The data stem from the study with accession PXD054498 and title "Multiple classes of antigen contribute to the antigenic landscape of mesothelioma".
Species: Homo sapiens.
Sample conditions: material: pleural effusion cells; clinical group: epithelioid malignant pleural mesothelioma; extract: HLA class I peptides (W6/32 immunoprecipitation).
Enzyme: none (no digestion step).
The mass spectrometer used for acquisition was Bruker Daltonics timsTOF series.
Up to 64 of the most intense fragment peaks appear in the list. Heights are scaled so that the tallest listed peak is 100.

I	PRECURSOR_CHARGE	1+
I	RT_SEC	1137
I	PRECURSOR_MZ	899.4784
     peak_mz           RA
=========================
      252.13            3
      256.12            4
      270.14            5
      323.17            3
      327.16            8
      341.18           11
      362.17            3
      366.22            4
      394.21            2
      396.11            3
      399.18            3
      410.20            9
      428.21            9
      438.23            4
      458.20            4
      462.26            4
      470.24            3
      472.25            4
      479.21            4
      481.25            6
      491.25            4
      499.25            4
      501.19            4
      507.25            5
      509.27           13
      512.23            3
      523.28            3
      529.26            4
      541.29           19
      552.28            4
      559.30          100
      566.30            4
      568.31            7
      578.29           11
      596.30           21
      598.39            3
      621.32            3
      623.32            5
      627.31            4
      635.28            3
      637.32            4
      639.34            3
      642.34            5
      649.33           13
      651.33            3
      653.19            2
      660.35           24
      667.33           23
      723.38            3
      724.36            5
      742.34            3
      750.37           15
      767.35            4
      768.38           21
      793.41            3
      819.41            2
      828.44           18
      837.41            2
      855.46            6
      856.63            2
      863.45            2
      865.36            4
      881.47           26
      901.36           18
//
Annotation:
462.26,y5
559.30,y6
660.35,y7
828.44,y9
341.18,b4
438.23,b5
509.27,b6
596.30,b7
667.33,b8
768.38,b9
541.29,y6-H2O
642.34,y7-H2O
491.25,b6-H2O
578.29,b7-H2O
649.33,b8-H2O
750.37,b9-H2O
568.31,a7
639.34,a8
881.47,precursor-H2O
252.13,internal PAT-H2O
256.12,internal PAS
270.14,internal PAT
327.16,internal PASA
428.21,internal PASAT
Proposed peptide: APATPASATL (almost certain, 99%)
Modified residues: none
Monoisotopic mass: 898.4760 Da
Mass error: -5.4 ppm
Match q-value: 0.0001
Observed mass: 898.471 Da
Order not fixed by the main ion series: P2-A3